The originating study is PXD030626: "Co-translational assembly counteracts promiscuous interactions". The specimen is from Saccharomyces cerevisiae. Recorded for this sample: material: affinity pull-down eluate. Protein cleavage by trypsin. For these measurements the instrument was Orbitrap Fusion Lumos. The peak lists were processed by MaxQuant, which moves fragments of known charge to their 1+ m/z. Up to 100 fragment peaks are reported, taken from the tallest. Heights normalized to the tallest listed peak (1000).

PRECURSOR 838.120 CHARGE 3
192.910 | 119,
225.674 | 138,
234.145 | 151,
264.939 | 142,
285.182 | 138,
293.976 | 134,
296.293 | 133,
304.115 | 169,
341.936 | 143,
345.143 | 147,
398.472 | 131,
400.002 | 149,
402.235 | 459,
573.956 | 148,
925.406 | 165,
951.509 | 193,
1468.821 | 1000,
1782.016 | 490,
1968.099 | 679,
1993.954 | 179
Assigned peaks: y14 1468.821, y18 1968.099, y17 1782.016, y4 402.235, y9 951.509, b3 304.115, y2 234.145, internal-SEQ 345.143
ID: SSEQLWSLLPLHAVLSSVYPASK
Est. probability: 90%
Runners-up: none
Monoisotopic mass: 2511.3373 Da; Explained intensity: 66%; Backbone bonds with an ion: 7 of 22; Source protein: Replication factor C subunit 1 (RFC1, P38630); Residues: 633-655; Organism: Saccharomyces cerevisiae; Precursor neutral mass: 2511.338 Da